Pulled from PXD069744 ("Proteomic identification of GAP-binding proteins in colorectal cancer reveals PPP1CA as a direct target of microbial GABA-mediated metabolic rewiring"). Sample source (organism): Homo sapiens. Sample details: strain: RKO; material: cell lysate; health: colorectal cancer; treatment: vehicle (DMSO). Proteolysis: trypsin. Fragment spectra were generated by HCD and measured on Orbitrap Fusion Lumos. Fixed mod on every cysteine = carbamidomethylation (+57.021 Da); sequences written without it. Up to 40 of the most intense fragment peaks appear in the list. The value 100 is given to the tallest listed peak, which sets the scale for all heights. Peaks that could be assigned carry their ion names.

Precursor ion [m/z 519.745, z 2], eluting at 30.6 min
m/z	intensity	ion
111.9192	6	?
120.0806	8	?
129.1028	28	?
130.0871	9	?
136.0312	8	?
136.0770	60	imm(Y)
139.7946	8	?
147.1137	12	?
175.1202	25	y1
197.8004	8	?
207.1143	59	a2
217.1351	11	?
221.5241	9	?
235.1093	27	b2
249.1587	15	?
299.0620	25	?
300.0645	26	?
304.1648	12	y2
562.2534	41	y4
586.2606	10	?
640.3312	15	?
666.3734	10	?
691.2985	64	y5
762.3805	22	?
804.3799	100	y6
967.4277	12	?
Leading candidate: AYLQ(+0.98)EEER (prob. 99%)
Modified residues: deamidation on Q4
Calculated mass: 1037.4666 Da
Explained intensity: 62%
Taxon: Homo sapiens
Observed mass: 1037.475 Da
Residues whose order the peaks leave open: A1-Y2